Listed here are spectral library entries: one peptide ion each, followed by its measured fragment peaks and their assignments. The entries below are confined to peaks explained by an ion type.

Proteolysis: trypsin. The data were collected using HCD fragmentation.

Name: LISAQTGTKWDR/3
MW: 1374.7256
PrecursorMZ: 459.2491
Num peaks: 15
159.091 31 Imm-W
175.118 40 y1
199.180 100 a2
227.175 10 b2
432.223 7 y7 2+
453.240 23 precursor-H2O 3+
476.224 18 y3
496.249 19 y8 2+
531.769 9 y9 2+
566.278 17 y10-H2O 2+
575.284 72 y10 2+
631.823 9 y11 2+
762.383 33 y6
863.430 38 y7
991.492 9 y8
Est. probability: 0.99

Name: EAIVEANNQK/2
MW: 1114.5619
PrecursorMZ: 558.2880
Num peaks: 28
129.102 25 y1-H2O
130.086 3 y1-NH3
147.113 7 y1
173.092 25 a2
183.076 18 b2-H2O
185.165 19 IV-CO internal
201.087 66 b2
201.122 5 VE-CO internal
213.159 12 IV internal
229.118 11 VE internal
243.109 3 NQ internal
258.144 3 y2-NH3
296.160 17 b3-H2O
314.171 21 b3
342.203 2 IVE internal
372.187 2 y3-NH3
389.214 9 y3
395.228 7 b4-H2O
401.708 2 y7 2+
486.232 3 y4-NH3
503.258 14 y4
574.293 55 y5
685.322 12 y6-H2O
686.313 9 y6-NH3
703.336 100 y6
785.373 9 y7-NH3
802.405 86 y7
915.495 15 y8
Est. probability: 0.99

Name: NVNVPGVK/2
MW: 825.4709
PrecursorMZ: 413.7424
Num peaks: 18
127.086 9 PG-CO internal
129.102 11 y1-H2O
130.086 8 y1-NH3
147.113 12 y1
155.081 6 PG internal
186.124 100 a2
197.094 2 b2-NH3
214.118 22 b2
246.180 2 y2
254.149 9 VPG internal
303.203 6 y3
328.161 3 b3
382.244 3 y4-H2O
400.255 93 y4
499.315 14 y5
596.337 8 y6-NH3
613.367 50 y6
712.438 2 y7
Est. probability: 0.99

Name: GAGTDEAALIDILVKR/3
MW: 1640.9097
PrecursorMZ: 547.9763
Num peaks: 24
129.066 64 b2
175.119 41 y1
186.088 18 b3
256.166 7 AAL internal
303.213 14 y2
314.728 7 y5 2+
316.114 25 DEA internal
387.149 18 DEAA internal
402.284 26 y3
428.785 13 y7 2+
485.327 16 y8 2+
515.368 35 y4
520.844 22 y9 2+
556.365 27 y10 2+
620.882 15 y11 2+
628.448 39 y5
655.267 18 b8-H2O
678.399 30 y12 2+
743.476 100 y6
757.430 25 y14 2+
856.559 83 y7
969.643 43 y8
1040.679 39 y9
1111.711 17 y10
Est. probability: 0.99

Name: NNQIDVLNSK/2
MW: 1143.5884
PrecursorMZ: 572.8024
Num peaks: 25
129.102 12 y1-H2O
130.086 5 y1-NH3
147.112 16 y1
187.108 10 DV-CO internal
212.066 34 b2-NH3
214.155 3 QI-CO internal
215.102 4 DV internal
216.132 4 y2-H2O
229.092 33 b2
234.144 25 y2
242.149 3 QI internal
243.107 10 NQ internal
328.187 10 IDV internal
331.158 6 y3-NH3
340.122 21 b3-NH3
348.186 33 y3
357.148 32 b3
449.754 5 y8-H2O 2+
461.271 44 y4
560.339 29 y5
675.366 100 y6
788.450 67 y7
898.502 4 y8-H2O
899.489 20 y8-NH3
916.514 20 y8
Est. probability: 0.99

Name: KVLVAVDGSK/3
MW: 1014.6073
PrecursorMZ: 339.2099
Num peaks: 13
129.102 100 y1-H2O
130.086 29 y1-NH3
147.113 71 y1
234.145 16 y2
291.166 61 y3
341.255 21 b3
388.181 8 y4-H2O
406.193 88 y4
440.324 34 b4
483.366 22 a5
505.262 23 y5
511.359 44 b5
576.300 15 y6
Est. probability: 0.99